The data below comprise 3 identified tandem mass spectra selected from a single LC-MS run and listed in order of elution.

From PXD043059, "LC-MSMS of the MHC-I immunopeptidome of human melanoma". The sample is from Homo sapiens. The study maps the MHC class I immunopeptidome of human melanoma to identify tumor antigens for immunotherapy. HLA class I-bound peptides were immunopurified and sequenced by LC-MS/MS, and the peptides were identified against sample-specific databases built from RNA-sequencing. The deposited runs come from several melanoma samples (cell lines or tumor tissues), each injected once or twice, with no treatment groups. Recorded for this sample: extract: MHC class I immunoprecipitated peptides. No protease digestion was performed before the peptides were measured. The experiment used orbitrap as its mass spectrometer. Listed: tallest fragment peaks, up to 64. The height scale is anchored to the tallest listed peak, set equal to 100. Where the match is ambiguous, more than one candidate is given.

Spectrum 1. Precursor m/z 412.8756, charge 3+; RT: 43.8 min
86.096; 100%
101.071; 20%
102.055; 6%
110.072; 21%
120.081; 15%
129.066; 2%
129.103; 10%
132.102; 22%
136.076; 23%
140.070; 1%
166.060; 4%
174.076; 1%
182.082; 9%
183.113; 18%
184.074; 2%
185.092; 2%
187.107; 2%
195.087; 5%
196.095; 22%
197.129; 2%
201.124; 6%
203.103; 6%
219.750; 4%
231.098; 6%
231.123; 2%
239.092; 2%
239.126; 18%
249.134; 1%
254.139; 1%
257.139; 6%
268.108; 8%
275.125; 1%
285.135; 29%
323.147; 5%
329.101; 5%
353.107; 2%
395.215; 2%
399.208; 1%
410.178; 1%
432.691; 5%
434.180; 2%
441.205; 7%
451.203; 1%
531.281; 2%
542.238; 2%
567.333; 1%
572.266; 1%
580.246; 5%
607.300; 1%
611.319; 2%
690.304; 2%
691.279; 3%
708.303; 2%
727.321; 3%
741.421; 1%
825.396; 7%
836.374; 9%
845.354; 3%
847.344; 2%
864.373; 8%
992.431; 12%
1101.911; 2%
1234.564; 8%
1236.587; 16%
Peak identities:
* 86.096 = L/I immonium
* 101.071 = Q immonium
* 102.055 = E immonium
* 110.072 = H immonium
* 120.081 = F immonium
* 132.102 = y1
* 195.087 = int GH
* 257.139 = a2
* 285.135 = b2
* 323.147 = int QGH
* 432.691 = b7(2+)
* 451.203 = int QGHQ
* 542.238 = b4
* 567.333 = y5
* 727.321 = b6
* 847.344 = b7-NH3
* 864.373 = b7
* 992.431 = b8
Best candidate: FHQEQGHQLL 0.95
Chemical formula: C55H81N17O16
Precursor mass error: +0.2 ppm

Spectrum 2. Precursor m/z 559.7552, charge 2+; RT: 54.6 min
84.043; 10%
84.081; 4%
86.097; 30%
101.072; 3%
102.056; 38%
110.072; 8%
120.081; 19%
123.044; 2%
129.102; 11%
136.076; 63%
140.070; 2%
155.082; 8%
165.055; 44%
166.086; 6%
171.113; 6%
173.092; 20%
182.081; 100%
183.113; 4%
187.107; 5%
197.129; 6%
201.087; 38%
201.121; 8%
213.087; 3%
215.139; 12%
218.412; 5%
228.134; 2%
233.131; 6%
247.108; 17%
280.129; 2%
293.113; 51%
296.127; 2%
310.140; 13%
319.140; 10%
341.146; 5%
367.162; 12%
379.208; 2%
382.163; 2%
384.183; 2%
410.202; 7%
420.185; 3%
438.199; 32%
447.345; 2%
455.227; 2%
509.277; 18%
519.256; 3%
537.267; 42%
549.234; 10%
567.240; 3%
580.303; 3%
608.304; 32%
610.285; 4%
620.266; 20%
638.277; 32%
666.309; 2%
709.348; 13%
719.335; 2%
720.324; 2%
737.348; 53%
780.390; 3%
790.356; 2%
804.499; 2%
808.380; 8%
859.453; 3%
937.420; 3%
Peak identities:
* 102.056 = a1
* 136.076 = Y immonium
* 171.113 = int AV
* 173.092 = a2
* 182.081 = y1
* 201.087 = b2
* 213.087 = int PD
* 228.134 = int GAV
* 280.129 = b3-H2O
* 293.113 = y2-H2O
* 310.140 = int PPD
* 341.146 = int PDGA
* 367.162 = int PPDG
* 382.163 = y3
* 438.199 = int PPDGA
* 537.267 = int PPDGAV
* 549.234 = b6-H2O
* 567.240 = b6
* 610.285 = a7
* 620.266 = b7-H2O
* 638.277 = b7
* 709.348 = a8
* 719.335 = b8-H2O
* 737.348 = b8
* 780.390 = a9
* 808.380 = b9
* 937.420 = b10
Best candidate: EAPPDGAVAEY 0.90
Chemical formula: C49H71N11O19
Precursor mass error: +2.7 ppm

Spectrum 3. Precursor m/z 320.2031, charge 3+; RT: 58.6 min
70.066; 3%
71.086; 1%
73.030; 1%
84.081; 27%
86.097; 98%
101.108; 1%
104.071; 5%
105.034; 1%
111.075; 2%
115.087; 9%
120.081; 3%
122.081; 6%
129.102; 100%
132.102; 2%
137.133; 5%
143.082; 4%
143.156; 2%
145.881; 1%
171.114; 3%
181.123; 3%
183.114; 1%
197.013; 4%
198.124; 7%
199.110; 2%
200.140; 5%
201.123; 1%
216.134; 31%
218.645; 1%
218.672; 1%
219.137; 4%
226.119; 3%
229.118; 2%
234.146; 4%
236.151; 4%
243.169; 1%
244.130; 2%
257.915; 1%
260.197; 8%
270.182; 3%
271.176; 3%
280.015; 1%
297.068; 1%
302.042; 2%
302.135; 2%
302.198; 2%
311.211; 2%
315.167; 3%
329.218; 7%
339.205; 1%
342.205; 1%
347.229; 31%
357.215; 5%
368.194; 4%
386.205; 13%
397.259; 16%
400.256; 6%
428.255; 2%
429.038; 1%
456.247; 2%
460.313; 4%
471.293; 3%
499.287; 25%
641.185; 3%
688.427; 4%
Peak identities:
* 84.081 = K-NH3 immonium
* 86.097 = L/I immonium
* 101.108 = K immonium
* 115.087 = a2
* 132.102 = y1
* 143.082 = b2
* 183.114 = int IS-H2O
* 198.124 = int SK-H2O
* 200.140 = int AK
* 201.123 = int IS
* 216.134 = int SK
* 229.118 = int DL
* 243.169 = y2-NH3
* 244.130 = int KD
* 260.197 = y2
* 271.176 = b3
* 315.167 = int AKD
* 329.218 = y3-H2O
* 342.205 = int DLI
* 347.229 = y3
* 357.215 = int KDL
* 368.194 = b4-H2O
* 386.205 = b4
* 400.256 = y7-NH3(2+)
* 460.313 = y4
* 471.293 = a5
* 499.287 = b5
* 688.427 = y6
Best candidate: AAKDLISKL 0.90
Chemical formula: C43H79N11O13
Precursor mass error: +1.7 ppm